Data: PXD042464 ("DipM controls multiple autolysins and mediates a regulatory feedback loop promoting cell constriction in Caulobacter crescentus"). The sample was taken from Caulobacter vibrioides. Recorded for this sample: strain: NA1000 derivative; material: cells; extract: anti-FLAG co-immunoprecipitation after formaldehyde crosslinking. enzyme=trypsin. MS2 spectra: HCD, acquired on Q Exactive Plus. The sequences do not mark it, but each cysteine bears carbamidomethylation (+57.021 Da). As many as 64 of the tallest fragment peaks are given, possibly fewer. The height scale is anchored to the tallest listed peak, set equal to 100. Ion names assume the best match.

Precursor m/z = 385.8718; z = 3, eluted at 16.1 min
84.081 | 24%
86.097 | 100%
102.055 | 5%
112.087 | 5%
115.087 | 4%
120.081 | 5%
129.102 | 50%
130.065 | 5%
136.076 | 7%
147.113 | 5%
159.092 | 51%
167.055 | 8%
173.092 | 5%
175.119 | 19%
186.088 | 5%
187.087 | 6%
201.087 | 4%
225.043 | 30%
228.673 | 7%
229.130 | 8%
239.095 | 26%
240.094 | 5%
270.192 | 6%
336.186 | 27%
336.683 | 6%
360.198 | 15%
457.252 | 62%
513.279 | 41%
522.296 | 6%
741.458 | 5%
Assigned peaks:
175.119	y1 +R
360.198	y3 +NA
457.252	y4 +P
229.130	y4++
270.192	b2 +IR
513.279	b4 +QD
186.088	int. NA
86.097	imm. L/I
112.087	imm. R-NH3
159.092	imm. W
Ranked matches:
  IRQDWPNAR: 0.99
Calculated monoisotopic mass: 1154.5945 Da
Explained intensity: 56%
Bond coverage: 5 of 8
Residues the ladder does not order: I1-R2, Q3-D4, N7-A8